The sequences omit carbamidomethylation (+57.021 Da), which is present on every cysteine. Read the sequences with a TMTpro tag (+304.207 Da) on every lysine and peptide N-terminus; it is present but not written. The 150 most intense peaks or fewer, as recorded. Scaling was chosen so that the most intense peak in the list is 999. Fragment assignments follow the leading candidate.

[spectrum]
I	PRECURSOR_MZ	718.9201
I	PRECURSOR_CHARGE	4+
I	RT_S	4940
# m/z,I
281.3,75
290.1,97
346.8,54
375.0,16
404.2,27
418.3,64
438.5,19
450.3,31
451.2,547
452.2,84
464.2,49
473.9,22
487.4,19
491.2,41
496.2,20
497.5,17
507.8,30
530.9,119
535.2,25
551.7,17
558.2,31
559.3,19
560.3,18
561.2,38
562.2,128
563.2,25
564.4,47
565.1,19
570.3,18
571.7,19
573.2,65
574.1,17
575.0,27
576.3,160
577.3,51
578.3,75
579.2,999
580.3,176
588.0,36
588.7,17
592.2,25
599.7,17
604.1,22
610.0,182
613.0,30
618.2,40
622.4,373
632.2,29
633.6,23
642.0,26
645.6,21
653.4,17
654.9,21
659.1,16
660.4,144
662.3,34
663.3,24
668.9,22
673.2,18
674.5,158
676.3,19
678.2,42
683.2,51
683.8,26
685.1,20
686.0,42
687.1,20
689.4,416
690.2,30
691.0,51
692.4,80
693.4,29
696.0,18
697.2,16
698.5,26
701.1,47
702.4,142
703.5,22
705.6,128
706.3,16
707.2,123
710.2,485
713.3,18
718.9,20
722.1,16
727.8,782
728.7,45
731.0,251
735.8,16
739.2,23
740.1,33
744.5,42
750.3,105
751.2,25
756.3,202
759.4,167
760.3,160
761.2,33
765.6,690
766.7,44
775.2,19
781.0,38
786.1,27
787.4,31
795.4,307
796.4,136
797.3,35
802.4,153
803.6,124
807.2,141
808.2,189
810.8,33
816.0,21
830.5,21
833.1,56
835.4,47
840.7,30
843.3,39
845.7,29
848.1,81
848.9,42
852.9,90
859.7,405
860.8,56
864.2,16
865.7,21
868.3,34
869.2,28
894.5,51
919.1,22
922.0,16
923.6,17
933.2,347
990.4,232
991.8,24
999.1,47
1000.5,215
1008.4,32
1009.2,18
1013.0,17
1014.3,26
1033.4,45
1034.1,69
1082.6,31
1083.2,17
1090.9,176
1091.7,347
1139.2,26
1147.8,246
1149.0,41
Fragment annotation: 451.2 y1; 579.2 y2; 290.1 y2 2+; 692.4 y3; 894.5 y5; 707.2 y9 2+; 576.3 b3; 610.0 b6 2+; 731.0 b8 2+; 795.4 b9 2+; 859.7 b10 2+; 933.2 b11 2+; 1090.9 b14 2+; 1147.8 b15 2+; 562.2 y2-NH3; 674.5 b7 2+ or y3-H2O; 990.4 b12 2+ or y6-H2O; 452.2 y1 M+1; 563.2 y2-NH3 M+1; 577.3 b3 M+1; 580.3 y2 M+1; 693.4 y3 M+1
Hits:
#1 ASIPLKELEQFNSDIQK 0.99
PTMs: only the fixed ones; Calculated monoisotopic mass: 2871.6527 Da; Error: -0.5 ppm; Source protein: Dystrophin (DMD, P11532); Protein positions: 1776-1792; Taxon: Homo sapiens; Neutral mass: 2871.651 Da

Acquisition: The sample derives from Homo sapiens. The digestion used trypsin. Fragment spectra were generated by CID and measured on Orbitrap Fusion Lumos. Fragment m/z values are accurate only to about 0.5.